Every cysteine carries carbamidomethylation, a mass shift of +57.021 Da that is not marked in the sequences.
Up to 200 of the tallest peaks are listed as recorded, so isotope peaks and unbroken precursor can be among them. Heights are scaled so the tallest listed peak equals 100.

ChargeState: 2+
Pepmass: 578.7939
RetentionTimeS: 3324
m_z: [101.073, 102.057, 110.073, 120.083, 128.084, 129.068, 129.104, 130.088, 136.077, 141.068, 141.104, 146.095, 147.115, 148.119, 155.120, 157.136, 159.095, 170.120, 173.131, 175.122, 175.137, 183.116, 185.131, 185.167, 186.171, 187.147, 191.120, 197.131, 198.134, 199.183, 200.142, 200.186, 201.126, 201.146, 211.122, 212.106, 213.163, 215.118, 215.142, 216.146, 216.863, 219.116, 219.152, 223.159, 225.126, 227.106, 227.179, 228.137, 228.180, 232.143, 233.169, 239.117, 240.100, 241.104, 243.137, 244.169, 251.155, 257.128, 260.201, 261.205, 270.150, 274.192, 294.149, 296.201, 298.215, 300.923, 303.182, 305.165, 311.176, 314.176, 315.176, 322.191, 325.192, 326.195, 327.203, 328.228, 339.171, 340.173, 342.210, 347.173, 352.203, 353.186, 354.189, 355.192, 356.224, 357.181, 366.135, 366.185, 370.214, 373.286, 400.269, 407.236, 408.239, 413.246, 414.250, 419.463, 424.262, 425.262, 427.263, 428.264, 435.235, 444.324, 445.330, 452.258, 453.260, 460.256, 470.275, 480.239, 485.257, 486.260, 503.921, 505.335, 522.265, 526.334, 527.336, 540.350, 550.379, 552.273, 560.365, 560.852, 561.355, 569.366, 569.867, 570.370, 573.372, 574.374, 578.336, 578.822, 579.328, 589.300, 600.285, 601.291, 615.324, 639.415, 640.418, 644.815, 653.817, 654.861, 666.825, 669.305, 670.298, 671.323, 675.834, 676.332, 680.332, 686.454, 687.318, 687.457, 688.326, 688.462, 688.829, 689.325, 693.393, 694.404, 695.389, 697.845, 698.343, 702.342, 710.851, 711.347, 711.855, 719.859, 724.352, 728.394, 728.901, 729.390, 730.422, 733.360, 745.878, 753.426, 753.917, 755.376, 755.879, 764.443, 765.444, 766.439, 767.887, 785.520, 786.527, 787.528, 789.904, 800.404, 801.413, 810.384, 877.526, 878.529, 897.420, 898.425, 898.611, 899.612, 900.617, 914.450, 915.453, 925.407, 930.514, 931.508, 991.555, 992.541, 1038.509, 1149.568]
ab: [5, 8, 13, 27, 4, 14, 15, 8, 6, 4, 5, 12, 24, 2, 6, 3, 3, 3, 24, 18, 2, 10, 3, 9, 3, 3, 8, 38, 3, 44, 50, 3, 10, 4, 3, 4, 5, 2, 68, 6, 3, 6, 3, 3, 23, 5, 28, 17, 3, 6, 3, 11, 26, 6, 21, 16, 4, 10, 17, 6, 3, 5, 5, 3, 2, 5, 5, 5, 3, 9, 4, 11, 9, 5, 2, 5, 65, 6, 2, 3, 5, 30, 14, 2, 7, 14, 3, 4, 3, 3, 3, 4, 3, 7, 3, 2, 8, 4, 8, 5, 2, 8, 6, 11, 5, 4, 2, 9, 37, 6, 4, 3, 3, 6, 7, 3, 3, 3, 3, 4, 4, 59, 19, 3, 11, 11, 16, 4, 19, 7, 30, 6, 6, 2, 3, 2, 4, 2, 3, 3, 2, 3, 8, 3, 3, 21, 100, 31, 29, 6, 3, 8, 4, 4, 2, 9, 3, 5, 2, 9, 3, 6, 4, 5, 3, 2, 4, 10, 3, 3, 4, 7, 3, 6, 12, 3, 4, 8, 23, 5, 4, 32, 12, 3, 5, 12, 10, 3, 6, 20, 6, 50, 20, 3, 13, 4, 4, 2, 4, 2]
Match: ELNLSDYFR
Match confidence: 99%
Mods: none; Formula: C52H77N13O17; Monoisotopic mass: 1155.5560 Da; Backbone bonds with an ion: 7 of 8; Protein: Ribonuclease 3 (rnc, A0A2X0QH57); Protein's organism: Brochothrix thermosphacta; Neutral mass: 1155.573 Da; Residues whose order the peaks leave open: E1-L2
Peaks accounted for: y5+ = 687.318, a2+ = 215.142, b3-H2O+ = 339.171, y7+ = 914.450, y3+ = 485.257, y6+ = 800.404, y4+ = 600.285, y5+ isotope = 688.326, imm(F) = 120.083, b2-H2O+ = 225.126, b2+ = 243.137, y7+ isotope = 915.453, y1+ = 175.122, b3+ = 357.181, y6+ isotope = 801.413, y2+ = 322.191, b4-H2O+ = 452.258, y7-NH3+ = 897.420, a1+ = 102.057, y5+ 2nd isotope = 689.325, b3-H2O+ isotope = 340.173, y4+ isotope = 601.291, y3+ isotope = 486.260, a2+ isotope = 216.146, imm(Y) = 136.077, b4-H2O+ isotope = 453.260, y2-NH3+ = 305.165, y7-NH3+ isotope = 898.425, y5-H2O+ = 669.305, internal SDY = 366.135, y5-NH3+ = 670.298
Probably co-isolated: QQLVIEAIIK, 2+, precursor 577.87. Ions: y1+ = 147.115, b2+ = 257.128, y2+ = 260.201, b3+ = 370.214, y3+ = 373.286, y4+ = 444.324, y5+ = 573.372, y6+ = 686.454, y7+ = 785.520, y8+ = 898.611

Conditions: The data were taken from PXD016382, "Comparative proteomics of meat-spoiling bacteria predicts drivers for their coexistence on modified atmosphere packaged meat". Recorded for this sample: material: bacterial cells; medium: meat simulation medium; time: exponential growth phase. Digest: trypsin. The mass spectrometer used was Q Exactive HF-X, with HCD as the fragmentation method.